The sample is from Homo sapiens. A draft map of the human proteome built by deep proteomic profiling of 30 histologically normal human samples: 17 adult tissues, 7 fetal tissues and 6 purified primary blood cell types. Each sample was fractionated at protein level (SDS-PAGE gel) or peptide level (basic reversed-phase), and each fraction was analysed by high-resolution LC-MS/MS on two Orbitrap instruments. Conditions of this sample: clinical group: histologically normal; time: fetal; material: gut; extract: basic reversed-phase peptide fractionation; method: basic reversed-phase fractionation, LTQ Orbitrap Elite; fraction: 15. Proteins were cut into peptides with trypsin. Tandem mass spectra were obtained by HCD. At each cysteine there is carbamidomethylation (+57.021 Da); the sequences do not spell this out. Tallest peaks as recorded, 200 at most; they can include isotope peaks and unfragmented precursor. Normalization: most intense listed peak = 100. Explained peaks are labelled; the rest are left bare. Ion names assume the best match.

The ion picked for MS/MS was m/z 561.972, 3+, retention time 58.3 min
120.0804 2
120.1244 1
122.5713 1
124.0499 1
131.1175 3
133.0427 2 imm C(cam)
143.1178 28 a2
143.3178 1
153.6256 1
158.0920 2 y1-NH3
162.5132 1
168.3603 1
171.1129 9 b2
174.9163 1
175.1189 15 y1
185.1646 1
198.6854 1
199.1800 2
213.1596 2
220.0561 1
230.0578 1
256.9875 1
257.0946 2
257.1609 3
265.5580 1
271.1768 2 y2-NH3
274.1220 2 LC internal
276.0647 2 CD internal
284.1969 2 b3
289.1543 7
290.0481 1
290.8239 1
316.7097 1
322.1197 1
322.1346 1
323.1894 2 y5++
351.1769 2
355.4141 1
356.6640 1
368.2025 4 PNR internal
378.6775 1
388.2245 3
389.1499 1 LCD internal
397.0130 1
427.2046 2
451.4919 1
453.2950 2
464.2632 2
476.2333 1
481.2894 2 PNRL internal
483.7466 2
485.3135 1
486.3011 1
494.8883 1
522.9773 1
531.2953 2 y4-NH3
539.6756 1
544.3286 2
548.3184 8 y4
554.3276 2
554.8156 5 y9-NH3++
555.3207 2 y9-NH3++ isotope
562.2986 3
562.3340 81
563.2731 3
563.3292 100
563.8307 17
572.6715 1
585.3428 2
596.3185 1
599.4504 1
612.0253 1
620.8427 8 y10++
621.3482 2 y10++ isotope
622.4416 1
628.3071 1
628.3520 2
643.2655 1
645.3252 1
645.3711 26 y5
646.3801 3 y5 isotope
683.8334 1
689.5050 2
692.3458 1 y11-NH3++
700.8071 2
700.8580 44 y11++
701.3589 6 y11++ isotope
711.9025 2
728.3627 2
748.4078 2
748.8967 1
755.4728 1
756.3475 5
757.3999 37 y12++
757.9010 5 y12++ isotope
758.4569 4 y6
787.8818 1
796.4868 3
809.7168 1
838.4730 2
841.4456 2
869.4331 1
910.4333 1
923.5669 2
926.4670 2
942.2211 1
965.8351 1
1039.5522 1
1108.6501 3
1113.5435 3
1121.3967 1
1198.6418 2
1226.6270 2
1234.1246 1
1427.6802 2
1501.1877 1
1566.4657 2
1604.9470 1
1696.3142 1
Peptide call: GLLCDPNRLPPYLR (confident)
Formula: C75H122N22O20S; Monoisotopic mass: 1682.8926 Da; Intensity explained: 40%; Source protein: Melanotransferrin (MELTF, P08582); Position in protein: 354-367; Measured neutral mass: 1682.894 Da; Residues the ladder does not order: G1-L2, D5-R8, P11-L13